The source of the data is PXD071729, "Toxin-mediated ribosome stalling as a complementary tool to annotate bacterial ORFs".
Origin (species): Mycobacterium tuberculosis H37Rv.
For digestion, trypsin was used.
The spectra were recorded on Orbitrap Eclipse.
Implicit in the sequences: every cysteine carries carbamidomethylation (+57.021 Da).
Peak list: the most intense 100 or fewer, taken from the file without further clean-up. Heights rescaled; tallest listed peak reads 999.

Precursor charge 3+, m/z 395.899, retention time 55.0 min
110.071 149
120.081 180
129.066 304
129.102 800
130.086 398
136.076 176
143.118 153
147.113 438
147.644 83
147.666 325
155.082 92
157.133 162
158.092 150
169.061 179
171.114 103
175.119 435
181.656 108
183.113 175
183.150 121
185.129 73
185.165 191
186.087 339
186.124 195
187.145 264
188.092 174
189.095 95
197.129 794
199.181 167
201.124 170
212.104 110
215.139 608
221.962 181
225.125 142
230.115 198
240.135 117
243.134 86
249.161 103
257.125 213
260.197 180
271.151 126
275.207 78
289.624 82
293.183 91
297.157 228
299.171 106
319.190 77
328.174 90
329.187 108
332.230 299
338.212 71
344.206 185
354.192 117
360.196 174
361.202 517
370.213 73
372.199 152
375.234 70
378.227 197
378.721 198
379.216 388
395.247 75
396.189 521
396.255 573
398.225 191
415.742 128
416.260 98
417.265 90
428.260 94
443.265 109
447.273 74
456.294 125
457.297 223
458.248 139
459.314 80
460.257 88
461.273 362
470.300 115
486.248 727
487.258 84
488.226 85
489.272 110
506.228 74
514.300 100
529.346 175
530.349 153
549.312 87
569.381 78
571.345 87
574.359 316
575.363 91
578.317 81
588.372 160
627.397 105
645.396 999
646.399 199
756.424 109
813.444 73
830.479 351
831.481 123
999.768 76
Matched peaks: 147.113 -> y1 +K | 275.207 -> y2 +K | 332.230 -> y3 +G | 461.273 -> y4 +E | 574.359 -> y5 +L | 645.396 -> y6 +A | 830.479 -> y8 +GQ | 415.742 -> y8^2 | 243.134 -> b2 +EI | 129.102 -> y1-H2O | 130.086 -> y1-NH3 | 443.265 -> y4-H2O | 756.424 -> y7-NH3 | 378.227 -> y7-H2O^2 | 378.721 -> y7-NH3^2 | 813.444 -> y8-NH3 | 225.125 -> b2-H2O | 338.212 -> b3-H2O | 215.139 -> a2 | 257.125 -> internal GQA | 299.171 -> internal LGQ | 575.363 -> y5 M+1 | 646.399 -> y6 M+1 | 831.481 -> y8 M+1
Sequences that fit:
  EILGQALEGKK	99%
PTMs: none
Chemical formula: C52H92N14O17
Intensity explained: 33%
Backbone bonds with an ion: 8 of 10
Protein match: Heat-inducible transcription repressor HrcA (hrcA, P9WMK3)
Species: Mycobacterium tuberculosis
Observed mass: 1184.675 Da
Residues the ladder does not order: E1-I2, G4-Q5